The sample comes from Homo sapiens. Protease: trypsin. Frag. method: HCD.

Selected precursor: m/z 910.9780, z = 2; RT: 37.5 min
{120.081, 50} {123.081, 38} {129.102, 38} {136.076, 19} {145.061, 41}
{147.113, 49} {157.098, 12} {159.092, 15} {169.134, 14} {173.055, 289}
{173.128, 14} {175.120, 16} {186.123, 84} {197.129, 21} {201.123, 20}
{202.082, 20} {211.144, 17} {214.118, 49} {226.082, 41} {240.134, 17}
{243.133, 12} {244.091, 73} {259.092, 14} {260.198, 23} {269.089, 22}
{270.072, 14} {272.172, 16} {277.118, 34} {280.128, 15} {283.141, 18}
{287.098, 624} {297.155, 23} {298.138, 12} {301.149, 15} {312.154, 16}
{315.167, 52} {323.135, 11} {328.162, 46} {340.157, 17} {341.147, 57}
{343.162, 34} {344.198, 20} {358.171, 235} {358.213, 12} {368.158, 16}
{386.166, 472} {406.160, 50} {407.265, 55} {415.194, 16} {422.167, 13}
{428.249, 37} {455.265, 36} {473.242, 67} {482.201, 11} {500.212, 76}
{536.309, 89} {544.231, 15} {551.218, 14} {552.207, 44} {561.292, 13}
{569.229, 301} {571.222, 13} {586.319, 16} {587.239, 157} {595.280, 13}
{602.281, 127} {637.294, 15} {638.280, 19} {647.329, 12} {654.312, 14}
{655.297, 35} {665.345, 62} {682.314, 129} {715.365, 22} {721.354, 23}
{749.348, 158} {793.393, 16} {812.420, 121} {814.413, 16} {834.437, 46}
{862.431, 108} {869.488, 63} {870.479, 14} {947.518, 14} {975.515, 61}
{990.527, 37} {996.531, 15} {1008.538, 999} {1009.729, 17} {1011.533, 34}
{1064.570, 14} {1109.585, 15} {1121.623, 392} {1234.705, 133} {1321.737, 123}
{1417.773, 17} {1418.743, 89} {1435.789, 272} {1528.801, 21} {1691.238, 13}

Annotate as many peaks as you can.
120.08: F immonium; 129.10: y1-H2O+; 145.06: a1+; 147.11: y1+; 169.13: int. PV-CO; 173.06: b1+; 173.13: int. SL-CO; 186.12: int. NV-CO; 197.13: int. PV; 201.12: int. SL; 202.08: int. NS; 211.14: int. LP; 214.12: int. NV; 259.09: int. EE; 260.20: y2+; 269.09: b2-H2O+; 270.07: b2-NH3+; 277.12: int. FE; 283.14: int. VNS-H2O; 287.10: b2+; 297.16: int. NSL-H2O; 301.15: int. VNS; 315.17: int. NSL; 328.16: int. NVN; 344.20: int. PVF; 358.17: a3+; 368.16: b3-H2O+; 386.17: b3+; 406.16: int. FEE; 407.27: y3+; 415.19: int. NVNS; 428.25: int. NSLL; 473.24: int. PVFE; 482.20: b4-H2O+; 500.21: b4+; 536.31: y4+; 569.23: b5-H2O+; 587.24: b5+; 602.28: int. PVFEE; 665.35: y5+; 682.31: b6-H2O+; 749.35: int. PVFEEF; 812.42: y6+; 990.53: y8-H2O+; 1008.54: y8+; 1121.62: y9+; 1234.71: y10+; 1321.74: y11+; 1417.77: y12-H2O+; 1418.74: y12-NH3+; 1435.79: y12+

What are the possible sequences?
* (+43.01)-ENVNSLLPVFEEFLK - 99%